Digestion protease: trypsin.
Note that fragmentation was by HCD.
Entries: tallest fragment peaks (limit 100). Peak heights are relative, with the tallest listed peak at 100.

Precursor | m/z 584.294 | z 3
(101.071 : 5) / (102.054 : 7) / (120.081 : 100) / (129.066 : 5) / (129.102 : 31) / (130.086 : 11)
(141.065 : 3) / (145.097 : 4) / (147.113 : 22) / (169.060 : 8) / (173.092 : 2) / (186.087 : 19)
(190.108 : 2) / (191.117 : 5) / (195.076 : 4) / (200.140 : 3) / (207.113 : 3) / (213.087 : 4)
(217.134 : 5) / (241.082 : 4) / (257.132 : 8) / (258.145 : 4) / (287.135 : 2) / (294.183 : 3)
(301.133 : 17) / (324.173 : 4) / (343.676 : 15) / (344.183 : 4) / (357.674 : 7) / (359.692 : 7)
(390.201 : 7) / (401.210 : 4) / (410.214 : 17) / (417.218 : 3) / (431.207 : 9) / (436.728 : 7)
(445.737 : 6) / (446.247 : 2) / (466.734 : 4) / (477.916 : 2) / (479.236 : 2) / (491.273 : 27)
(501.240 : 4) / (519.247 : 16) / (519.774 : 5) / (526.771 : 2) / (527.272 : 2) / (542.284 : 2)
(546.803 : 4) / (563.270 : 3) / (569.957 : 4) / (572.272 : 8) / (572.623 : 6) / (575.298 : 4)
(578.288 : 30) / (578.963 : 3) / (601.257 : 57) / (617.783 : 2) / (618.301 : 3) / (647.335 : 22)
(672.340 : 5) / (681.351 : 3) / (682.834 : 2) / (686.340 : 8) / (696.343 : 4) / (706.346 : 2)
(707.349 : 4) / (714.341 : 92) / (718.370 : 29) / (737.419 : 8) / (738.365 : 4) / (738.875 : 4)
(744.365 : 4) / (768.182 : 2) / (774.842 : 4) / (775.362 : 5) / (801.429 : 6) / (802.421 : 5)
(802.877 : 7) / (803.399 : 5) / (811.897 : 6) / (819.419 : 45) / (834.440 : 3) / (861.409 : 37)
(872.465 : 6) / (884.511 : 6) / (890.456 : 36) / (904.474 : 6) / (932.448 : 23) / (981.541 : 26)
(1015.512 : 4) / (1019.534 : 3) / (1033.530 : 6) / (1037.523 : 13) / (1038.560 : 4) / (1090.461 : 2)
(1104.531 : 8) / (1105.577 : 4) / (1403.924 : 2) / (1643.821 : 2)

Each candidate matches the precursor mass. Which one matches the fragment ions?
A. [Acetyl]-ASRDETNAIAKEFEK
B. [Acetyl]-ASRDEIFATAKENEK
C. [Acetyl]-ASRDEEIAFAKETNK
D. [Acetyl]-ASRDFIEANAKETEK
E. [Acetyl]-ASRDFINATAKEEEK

The answer is B.

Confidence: very strong
Labelled peaks:
| m/z | ion |
|---|---|
| 147.113 | y1 |
| 390.201 | y3 |
| 519.247 | y4 |
| 647.335 | y5 |
| 324.173 | y5++ |
| 718.370 | y6 |
| 359.692 | y6++ |
| 819.419 | y7 |
| 410.214 | y7++ |
| 890.456 | y8 |
| 445.737 | y8++ |
| 1037.523 | y9 |
| 601.257 | b5 |
| 301.133 | b5++ |
| 714.341 | b6 |
| 357.674 | b6++ |
| 861.409 | b7 |
| 431.207 | b7++ |
| 932.448 | b8 |
| 466.734 | b8++ |
| 1104.531 | b10 |
| 738.365 | b13++ |
| 802.877 | b14++ |
| 129.102 | y1-H2O |
| 130.086 | y1-NH3 |
| 258.145 | y2-H2O |
| 401.210 | y7-H2O++ |
| 436.728 | y8-H2O++ |
| 672.340 | b12-H2O++ |
| 173.092 | a2 |
| 578.288 | p-H2O+++ |
| 200.140 | internal AK |
| 102.054 | Imm-E |
| 120.081 | Imm-F |